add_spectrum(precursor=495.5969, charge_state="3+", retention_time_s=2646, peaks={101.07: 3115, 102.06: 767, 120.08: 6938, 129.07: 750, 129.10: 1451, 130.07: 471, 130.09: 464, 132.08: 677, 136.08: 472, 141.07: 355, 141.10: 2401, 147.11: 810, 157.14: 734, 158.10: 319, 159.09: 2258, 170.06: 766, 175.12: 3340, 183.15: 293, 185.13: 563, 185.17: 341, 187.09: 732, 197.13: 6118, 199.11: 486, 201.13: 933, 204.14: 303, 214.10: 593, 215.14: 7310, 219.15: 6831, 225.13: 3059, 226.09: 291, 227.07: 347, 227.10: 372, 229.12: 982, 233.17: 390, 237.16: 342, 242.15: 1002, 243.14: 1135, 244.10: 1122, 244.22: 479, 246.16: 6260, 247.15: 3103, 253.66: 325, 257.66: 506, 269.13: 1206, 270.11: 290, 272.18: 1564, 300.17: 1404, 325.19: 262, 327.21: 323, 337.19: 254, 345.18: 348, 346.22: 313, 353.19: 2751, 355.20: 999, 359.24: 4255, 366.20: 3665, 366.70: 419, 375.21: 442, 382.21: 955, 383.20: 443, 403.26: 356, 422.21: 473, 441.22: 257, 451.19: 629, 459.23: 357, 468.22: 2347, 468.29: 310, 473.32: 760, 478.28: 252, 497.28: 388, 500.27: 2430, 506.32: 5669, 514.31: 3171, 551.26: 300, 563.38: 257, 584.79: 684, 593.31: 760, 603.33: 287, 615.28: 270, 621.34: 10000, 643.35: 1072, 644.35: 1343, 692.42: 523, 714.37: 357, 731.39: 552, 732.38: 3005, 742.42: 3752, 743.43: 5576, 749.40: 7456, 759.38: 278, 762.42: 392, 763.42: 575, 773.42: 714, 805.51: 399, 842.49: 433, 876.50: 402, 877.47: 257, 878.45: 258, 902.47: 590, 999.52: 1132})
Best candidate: LWWPEGNEPTKK (very likely)
PTMs: none
Precursor mass error: +15.4 ppm
Share of listed intensity explained: 11%
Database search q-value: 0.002
Protein: Oxidoreductase (CKN69_08000, A0A7Z8G4S7)
Location: 284-295
Taxon: Carnobacterium divergens
Residues the ladder does not order: L1-W2, G6-E8, P9-K11
Peaks accounted for: 147.11 y1, 473.32 y4, 237.16 y4++, 773.42 y7, 902.47 y8, 999.52 y9, 500.27 y9++, 593.31 y10++, 300.17 b2, 129.10 y1-H2O, 130.09 y1-NH3, 584.79 y10-NH3++, 272.18 a2, 102.06 Imm-E, 159.09 Imm-W
Likely interfering peptide: FVVEPLER/2 at m/z 494.78, with 175.12 y1, 247.15 b2, 346.22 b3, 514.31 y4, 643.35 y5, 742.42 y6

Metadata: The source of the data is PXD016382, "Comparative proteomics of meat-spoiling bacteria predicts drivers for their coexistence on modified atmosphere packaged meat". Experimental condition: material: bacterial cells; medium: meat simulation medium; time: exponential growth phase. The peptides come from proteins digested with trypsin. Precursors were fragmented using HCD; instrument: Q Exactive HF-X.